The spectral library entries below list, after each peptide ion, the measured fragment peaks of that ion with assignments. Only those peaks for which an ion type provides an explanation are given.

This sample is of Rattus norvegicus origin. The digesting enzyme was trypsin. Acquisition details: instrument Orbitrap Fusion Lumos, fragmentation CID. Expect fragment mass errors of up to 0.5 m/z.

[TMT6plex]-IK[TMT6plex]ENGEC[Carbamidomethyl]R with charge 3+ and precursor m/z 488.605
m/z 175.1, Int. 2 = y1
m/z 335.2, Int. 39 = y2
m/z 343.2, Int. 2 = b1
m/z 350.9, Int. 3 = b2^2
m/z 415.3, Int. 11 = b3^2
m/z 472.5, Int. 7 = b4^2
m/z 482.8, Int. 20 = precursor-18^3
m/z 500.9, Int. 8 = b5^2
m/z 561.3, Int. 8 = y7^2
m/z 565.4, Int. 100 = b6^2
m/z 635.2, Int. 4 = y5
m/z 645.5, Int. 18 = b7^2
ID confidence: 0.99

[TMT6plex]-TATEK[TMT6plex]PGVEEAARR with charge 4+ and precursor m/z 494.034
m/z 175.1, Int. 15 = y1
m/z 237.2, Int. 37 = y4^2
m/z 301.8, Int. 56 = y5^2
m/z 444.4, Int. 6 = y8^2
m/z 448.1, Int. 35 = y10^3
m/z 473.4, Int. 30 = y4
m/z 503.2, Int. 5 = b3
m/z 572.3, Int. 32 = b7^2
m/z 600.5, Int. 100 = b13^3
m/z 621.8, Int. 31 = b8^2
m/z 632.3, Int. 19 = b4
m/z 633.3, Int. 7 = b4 isotope
m/z 686.3, Int. 55 = b9^2
m/z 751.2, Int. 67 = b10^2
ID confidence: 0.99